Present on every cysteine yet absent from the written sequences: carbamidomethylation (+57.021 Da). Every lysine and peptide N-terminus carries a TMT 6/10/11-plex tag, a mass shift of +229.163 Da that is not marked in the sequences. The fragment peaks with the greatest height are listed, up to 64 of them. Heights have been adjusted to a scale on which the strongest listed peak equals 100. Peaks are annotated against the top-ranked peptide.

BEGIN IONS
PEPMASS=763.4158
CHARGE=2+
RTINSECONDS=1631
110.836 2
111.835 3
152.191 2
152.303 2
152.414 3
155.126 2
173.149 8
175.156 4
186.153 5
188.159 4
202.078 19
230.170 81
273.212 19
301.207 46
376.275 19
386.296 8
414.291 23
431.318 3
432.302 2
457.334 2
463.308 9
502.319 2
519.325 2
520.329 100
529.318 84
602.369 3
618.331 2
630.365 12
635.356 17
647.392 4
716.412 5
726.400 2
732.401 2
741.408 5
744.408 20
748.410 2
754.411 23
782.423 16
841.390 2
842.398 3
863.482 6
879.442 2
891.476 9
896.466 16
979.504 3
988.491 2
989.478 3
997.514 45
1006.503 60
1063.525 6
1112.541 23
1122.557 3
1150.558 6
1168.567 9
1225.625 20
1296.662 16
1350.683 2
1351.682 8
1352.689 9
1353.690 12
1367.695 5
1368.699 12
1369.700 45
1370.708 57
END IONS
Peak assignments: 376.275 = y1 +K, 463.308 = y2 +S, 520.329 = y3 +G, 635.356 = y4 +D, 782.423 = y5 +F, 896.466 = y6 +N, 997.514 = y7 +T, 1112.541 = y8 +D, 1225.625 = y9 +L, 301.207 = b1 +A, 414.291 = b2 +L, 529.318 = b3 +D, 630.365 = b4 +T, 744.408 = b5 +N, 891.476 = b6 +F, 1006.503 = b7 +D, 1063.525 = b8 +G, 1150.558 = b9 +S, 502.319 = y3-H2O, 618.331 = y4-NH3, 879.442 = y6-NH3, 979.504 = y7-H2O, 726.400 = b5-H2O, 988.491 = b7-H2O, 989.478 = b7-NH3, 273.212 = a1, 386.296 = a2, 602.369 = a4, 716.412 = a5, 863.482 = a6, 1122.557 = a9, 754.411 = precursor-H2O++, 230.170 = intact tag
Putative IDs:
1. ALDTNFDGSK	very strong, 99%
Formula: C61[13C]8H110N14[15N]2O22
Explained intensity: 73%
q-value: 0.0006
Order not fixed by the main ion series: none

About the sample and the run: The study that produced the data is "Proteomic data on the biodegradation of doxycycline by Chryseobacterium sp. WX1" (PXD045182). The sample was prepared from Chryseobacterium sp. P567. The proteins underwent trypsin digestion. For these measurements the instrument was Orbitrap Exploris 480 and fragmentation was done by HCD.